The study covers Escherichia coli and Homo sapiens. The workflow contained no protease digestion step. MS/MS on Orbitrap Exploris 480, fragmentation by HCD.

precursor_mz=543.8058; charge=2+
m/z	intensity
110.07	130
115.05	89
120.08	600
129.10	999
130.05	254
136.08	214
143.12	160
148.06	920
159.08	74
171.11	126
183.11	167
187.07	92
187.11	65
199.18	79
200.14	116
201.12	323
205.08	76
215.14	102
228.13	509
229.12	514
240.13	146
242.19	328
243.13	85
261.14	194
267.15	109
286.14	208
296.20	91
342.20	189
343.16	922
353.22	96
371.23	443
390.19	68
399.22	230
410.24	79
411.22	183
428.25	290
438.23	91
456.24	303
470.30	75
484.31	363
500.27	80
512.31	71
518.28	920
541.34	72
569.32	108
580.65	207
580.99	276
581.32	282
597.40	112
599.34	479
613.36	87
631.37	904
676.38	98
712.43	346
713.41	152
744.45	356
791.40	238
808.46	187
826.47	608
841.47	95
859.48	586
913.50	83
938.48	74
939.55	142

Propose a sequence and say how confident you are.
1) GGLDIIKELE	99%

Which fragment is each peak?
b2 = 115.05 | y1-H2O = 130.05 | int. GL-CO = 143.12 | y1 = 148.06 | int. GL = 171.11 | a3 = 200.14 | int. LD-CO = 201.12 | b3 = 228.13 | int. LD = 229.12 | int. IK = 242.19 | y2-H2O = 243.13 | y2 = 261.14 | int. GLD = 286.14 | int. LDI = 342.20 | b4 = 343.16 | int. IKE-H2O = 353.22 | int. IKE = 371.23 | y3 = 390.19 | int. GLDI = 399.22 | a5 = 428.25 | b5-H2O = 438.23 | b5 = 456.24 | int. DIIK = 470.30 | int. IIKE = 484.31 | y4-H2O = 500.27 | y4 = 518.28 | y5-H2O = 613.36 | y5 = 631.37 | y6 = 744.45 | b8-H2O = 808.46 | b8 = 826.47 | y7-H2O = 841.47 | y7 = 859.48 | b9 = 939.55

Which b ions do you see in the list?
b2, b3, b4, b5, b8 and b9.